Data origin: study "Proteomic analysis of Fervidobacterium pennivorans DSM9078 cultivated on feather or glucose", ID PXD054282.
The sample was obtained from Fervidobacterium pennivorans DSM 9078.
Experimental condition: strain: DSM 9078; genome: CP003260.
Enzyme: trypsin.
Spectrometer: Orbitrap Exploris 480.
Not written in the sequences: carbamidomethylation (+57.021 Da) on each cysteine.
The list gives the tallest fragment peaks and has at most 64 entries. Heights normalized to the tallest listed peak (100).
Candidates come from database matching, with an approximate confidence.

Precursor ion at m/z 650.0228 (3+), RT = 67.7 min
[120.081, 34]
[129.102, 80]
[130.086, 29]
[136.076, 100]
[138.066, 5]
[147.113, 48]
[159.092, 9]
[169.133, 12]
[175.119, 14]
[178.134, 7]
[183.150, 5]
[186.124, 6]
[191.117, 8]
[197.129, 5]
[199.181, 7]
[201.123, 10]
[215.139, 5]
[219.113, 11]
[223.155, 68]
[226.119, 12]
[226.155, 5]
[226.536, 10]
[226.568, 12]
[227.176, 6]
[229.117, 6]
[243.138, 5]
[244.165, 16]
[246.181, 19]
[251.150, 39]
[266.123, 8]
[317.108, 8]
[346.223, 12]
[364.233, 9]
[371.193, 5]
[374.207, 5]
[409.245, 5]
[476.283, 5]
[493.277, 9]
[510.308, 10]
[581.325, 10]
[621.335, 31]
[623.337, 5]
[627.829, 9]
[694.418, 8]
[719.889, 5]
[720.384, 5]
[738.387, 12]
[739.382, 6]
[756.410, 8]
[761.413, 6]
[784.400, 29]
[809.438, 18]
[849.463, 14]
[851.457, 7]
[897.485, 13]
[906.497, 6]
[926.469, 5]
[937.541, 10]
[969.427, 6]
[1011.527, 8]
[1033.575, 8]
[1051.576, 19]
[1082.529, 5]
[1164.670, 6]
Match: HILEQYLNKDLATYVK (0.75) / HLLEQYLNKDLATYVK (0.25)
The I/L forms fit the peaks equally well.
Precursor neutral mass: 1947.047 Da
Ion assignments, taking the likeliest candidate:
[120.081, 34] unassigned
[129.102, 80] y1-H2O+
[130.086, 29] y1-NH3+
[136.076, 100] Imm-Y
[138.066, 5] unassigned
[147.113, 48] y1+
[159.092, 9] unassigned
[169.133, 12] unassigned
[175.119, 14] unassigned
[178.134, 7] unassigned
[183.150, 5] unassigned
[186.124, 6] unassigned
[191.117, 8] unassigned
[197.129, 5] unassigned
[199.181, 7] int(IL-CO)
[201.123, 10] int(DL-CO)
[215.139, 5] unassigned
[219.113, 11] unassigned
[223.155, 68] a2+
[226.119, 12] unassigned
[226.155, 5] unassigned
[226.536, 10] unassigned
[226.568, 12] unassigned
[227.176, 6] int(IL)
[229.117, 6] int(DL)
[243.138, 5] unassigned
[244.165, 16] unassigned
[246.181, 19] y2+
[251.150, 39] b2+
[266.123, 8] unassigned
[317.108, 8] unassigned
[346.223, 12] b3-H2O+
[364.233, 9] b3+
[371.193, 5] int(LEQ)
[374.207, 5] unassigned
[409.245, 5] y3+
[476.283, 5] unassigned
[493.277, 9] b4+
[510.308, 10] unassigned
[581.325, 10] y5+
[621.335, 31] b5+
[623.337, 5] unassigned
[627.829, 9] b10++
[694.418, 8] y6+
[719.889, 5] b12++
[720.384, 5] b12++ 13C
[738.387, 12] unassigned
[739.382, 6] unassigned
[756.410, 8] a6+
[761.413, 6] b13-H2O++
[784.400, 29] b6+
[809.438, 18] y7+
[849.463, 14] y14++
[851.457, 7] unassigned
[897.485, 13] b7+
[906.497, 6] unassigned
[926.469, 5] unassigned
[937.541, 10] y8+
[969.427, 6] unassigned
[1011.527, 8] b8+
[1033.575, 8] y9-H2O+
[1051.576, 19] y9+
[1082.529, 5] unassigned
[1164.670, 6] y10+